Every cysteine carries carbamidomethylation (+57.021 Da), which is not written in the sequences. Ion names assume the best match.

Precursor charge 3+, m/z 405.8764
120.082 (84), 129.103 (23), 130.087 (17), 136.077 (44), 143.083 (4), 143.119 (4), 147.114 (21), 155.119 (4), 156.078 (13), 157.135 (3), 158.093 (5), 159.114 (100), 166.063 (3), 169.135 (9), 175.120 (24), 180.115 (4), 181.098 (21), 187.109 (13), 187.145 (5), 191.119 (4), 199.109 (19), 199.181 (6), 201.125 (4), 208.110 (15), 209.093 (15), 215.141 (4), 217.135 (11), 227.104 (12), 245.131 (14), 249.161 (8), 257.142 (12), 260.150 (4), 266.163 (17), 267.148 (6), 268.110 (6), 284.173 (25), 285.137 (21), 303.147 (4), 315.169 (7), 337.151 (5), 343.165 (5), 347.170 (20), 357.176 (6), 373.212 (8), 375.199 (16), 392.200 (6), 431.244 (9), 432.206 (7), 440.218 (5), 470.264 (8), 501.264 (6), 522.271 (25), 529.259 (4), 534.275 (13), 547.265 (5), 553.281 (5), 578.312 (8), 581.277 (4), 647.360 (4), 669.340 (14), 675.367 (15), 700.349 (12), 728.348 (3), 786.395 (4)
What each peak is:
147.114 y1+ +K
284.173 y2+ +H
431.244 y3+ +F
578.312 y4+ +F
675.367 y5+ +P
187.109 b2+ +SV
315.169 b3+ +Q
129.103 y1-H2O+
130.087 y1-NH3+
266.163 y2-H2O+
267.148 y2-NH3+
786.395 y6-H2O+
159.114 a2+
392.200 internal PFF
432.206 internal FFH
529.259 internal PFFH
120.082 immonium F
ID: SVQPEPFFHK
Chance of being right: 99%
Modified residues: none
Chemical formula: C58H82N14O15
Calculated monoisotopic mass: 1214.6084 Da
Share of listed intensity explained: 44%
Bond coverage: 7 of 9
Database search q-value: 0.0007
Stretches of unproven order: S1-V2, P4-E5

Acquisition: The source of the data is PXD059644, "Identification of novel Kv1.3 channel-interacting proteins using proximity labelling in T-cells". Sample organism: Homo sapiens. Proximity-labelling proteomics to find proteins interacting with the Kv1.3 potassium channel in Jurkat T cells. TurboID was fused to the N or C terminus of Kv1.3, or to a C-terminal fusion lacking the PDZ-binding motif, and stably expressed. Biotinylated proteins (streptavidin pull-down) and whole-cell proteomes were compared with untransduced control cells (n=3 per group). Sample conditions: strain: Jurkat clone E6-1; material: cells; medium: RPMI-1640 with 10% FBS. Digestion was done with trypsin. Acquisition instrument: Q Exactive. The software merged each recognised isotope cluster into one peak at charge 1.